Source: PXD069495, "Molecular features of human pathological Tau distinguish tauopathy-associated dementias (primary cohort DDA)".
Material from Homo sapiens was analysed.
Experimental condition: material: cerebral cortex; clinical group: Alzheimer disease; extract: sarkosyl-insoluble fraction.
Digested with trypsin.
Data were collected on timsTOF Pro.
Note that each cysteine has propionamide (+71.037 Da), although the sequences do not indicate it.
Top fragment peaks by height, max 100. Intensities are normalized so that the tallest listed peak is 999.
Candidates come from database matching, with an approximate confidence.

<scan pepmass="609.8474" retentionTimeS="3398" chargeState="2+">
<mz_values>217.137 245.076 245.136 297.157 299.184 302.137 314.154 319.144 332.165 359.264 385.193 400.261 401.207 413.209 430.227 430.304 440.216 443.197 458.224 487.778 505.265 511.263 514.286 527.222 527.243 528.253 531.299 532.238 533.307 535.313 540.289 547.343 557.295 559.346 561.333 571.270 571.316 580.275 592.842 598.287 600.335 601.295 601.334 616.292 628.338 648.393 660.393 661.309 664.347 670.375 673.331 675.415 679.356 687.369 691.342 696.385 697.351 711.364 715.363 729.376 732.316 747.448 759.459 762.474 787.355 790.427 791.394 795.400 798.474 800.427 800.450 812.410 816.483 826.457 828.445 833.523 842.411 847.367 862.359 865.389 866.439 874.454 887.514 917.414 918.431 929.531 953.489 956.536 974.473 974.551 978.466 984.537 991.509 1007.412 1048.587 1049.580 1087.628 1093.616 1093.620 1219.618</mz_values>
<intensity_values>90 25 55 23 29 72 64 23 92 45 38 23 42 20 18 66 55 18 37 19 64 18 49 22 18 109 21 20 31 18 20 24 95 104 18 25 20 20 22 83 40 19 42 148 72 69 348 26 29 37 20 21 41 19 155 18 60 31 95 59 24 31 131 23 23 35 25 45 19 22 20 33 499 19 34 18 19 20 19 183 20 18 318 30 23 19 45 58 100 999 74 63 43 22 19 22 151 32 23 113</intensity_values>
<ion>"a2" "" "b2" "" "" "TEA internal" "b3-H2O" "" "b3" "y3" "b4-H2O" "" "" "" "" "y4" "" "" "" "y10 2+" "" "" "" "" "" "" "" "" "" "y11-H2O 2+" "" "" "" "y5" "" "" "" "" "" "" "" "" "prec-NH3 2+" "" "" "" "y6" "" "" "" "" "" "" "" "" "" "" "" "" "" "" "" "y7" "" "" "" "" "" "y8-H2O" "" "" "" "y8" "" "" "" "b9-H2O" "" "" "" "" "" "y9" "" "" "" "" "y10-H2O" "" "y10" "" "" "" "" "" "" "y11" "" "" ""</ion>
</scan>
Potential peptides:
* MLSAGVTEAVLK (very high, 99%)
Modified residues: none
Chemical formula: C53H95N13O17S
Calculated mass: 1217.6690 Da
Precursor error: +9.3 ppm
Intensity explained: 50%
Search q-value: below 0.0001
Measured neutral mass: 1217.680 Da
Order not fixed by the main ion series: V10-K12